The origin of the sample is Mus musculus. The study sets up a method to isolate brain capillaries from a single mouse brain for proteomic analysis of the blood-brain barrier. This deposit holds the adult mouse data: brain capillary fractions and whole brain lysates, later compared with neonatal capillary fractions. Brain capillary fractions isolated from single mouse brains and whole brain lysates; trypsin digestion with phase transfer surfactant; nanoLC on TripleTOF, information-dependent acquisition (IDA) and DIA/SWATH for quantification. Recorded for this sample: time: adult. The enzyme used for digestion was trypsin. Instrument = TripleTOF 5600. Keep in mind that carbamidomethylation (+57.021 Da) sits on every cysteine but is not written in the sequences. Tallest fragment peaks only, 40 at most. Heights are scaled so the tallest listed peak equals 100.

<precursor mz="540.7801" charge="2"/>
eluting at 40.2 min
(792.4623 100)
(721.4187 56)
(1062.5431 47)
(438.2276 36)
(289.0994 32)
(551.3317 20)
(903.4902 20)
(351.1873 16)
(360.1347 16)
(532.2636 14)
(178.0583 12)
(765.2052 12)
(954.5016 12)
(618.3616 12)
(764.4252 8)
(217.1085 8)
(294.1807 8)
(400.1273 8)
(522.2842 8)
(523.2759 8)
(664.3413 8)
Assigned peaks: 294.18 -> y2, 438.23 -> y4, 721.42 -> y7, 792.46 -> y8, 289.10 -> b2, 360.13 -> b3, 903.49 -> y9-NH3, 400.13 -> b4-NH3, 532.26 -> precursor-NH3²⁺
Proposed sequence: CQAGILSGFK, 0.90
Molecular formula: C47H77N13O14S
Calculated mass: 1079.5434 Da
Mass error: +2.1 ppm
Matched intensity: 63%
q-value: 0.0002
Source protein: Platelet endothelial cell adhesion molecule (Pecam1, Q08481)
Protein positions: 195-204
Measured neutral mass: 1079.546 Da
Order taken from the database: C1-Q2, G4-L6, S7-G8, F9-K10